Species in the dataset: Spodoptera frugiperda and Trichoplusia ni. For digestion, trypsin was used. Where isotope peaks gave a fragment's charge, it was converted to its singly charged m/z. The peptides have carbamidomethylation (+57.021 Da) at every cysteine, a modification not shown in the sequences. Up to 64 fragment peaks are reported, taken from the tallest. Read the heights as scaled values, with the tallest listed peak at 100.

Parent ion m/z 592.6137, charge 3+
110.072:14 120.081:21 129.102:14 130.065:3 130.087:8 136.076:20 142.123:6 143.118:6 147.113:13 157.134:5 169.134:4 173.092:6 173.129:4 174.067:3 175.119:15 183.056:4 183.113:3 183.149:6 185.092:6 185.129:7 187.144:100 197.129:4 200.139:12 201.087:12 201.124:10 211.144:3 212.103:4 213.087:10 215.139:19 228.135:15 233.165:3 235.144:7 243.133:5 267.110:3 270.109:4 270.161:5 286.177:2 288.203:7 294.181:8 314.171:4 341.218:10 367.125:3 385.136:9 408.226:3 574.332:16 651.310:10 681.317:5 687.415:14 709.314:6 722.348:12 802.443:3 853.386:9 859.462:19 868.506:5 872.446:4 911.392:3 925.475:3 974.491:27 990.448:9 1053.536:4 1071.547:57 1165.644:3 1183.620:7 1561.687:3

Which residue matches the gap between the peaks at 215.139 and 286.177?
The gap equals 71.038 and corresponds to alanine (A), which has a residue mass of 71.037.

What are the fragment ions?
147.113 -> y1 | 294.181 -> y2 | 408.226 -> y3 | 651.310 -> y6 | 722.348 -> y7 | 853.386 -> y8 | 990.448 -> y9 | 681.317 -> y12++ | 1561.687 -> y14 | 215.139 -> b2 | 286.177 -> b3 | 129.102 -> y1-H2O | 130.087 -> y1-NH3 | 197.129 -> b2-H2O | 187.144 -> a2 | 314.171 -> internal IAE | 110.072 -> Imm-H | 120.081 -> Imm-F

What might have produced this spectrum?
* TIAEIEEHMAN[+0.9840]GANFK 90%

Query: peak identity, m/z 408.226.
m/z: 408.226 | Ion: y3 | Description: the last 3 residues (NFK), charge 1+